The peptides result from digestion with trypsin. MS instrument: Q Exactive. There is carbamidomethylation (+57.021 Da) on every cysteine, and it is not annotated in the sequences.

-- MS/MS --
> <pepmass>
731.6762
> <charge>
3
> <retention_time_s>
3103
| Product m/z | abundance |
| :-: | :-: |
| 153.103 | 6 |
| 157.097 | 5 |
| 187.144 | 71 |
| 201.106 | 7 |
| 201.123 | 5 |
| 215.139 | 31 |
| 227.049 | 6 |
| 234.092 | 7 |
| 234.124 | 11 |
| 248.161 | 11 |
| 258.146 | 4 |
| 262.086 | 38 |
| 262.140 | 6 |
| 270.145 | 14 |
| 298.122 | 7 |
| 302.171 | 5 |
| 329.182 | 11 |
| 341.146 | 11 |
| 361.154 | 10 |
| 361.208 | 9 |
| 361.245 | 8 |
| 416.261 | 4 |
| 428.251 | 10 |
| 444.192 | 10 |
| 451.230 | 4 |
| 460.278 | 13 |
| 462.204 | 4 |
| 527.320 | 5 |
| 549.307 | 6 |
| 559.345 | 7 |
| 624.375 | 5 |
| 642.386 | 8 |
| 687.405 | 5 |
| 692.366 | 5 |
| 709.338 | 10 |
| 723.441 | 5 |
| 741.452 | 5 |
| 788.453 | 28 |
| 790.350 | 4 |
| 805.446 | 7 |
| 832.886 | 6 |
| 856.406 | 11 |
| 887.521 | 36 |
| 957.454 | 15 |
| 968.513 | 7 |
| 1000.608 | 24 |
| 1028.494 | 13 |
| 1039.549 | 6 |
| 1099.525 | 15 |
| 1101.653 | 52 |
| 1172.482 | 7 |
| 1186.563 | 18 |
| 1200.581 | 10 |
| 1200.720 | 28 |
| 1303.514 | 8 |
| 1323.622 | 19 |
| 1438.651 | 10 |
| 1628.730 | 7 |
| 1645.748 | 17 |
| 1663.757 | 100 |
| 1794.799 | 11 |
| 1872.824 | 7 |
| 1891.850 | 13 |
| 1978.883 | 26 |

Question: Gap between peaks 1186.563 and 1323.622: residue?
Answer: Observed 137.059, residue mass 137.059, matched to histidine (H).

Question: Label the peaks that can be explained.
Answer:
  248.16 y2 +TK
  361.25 y3 +L
  549.31 y5 +GM
  709.34 y6 +C
  856.41 y7 +F
  957.45 y8 +T
  1028.49 y9 +A
  1099.53 y10 +A
  1186.56 y11 +S
  1323.62 y12 +H
  1438.65 y13 +D
  1663.76 y15 +PQ
  1794.80 y16 +M
  1891.85 y17 +P
  1978.88 y18 +S
  215.14 b2 +TL
  302.17 b3 +S
  1645.75 y15-18
  187.14 a2
  201.12 internal-LS
  341.15 internal-PQD

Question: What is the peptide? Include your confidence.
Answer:
- TLSPMPQDHSAATFCGMLTK (very high)
Further peaks fit a co-eluting peptide: TCVTLVTQVVVDK, 2+, precursor 731.40. Ions: b2 262.09, y2 262.14, b3 361.15, y3 361.21, y4 460.28, b4 462.20, y5 559.35, y6 687.41, y7 788.45, y8 887.52, y9 1000.61, y10 1101.65, y11 1200.72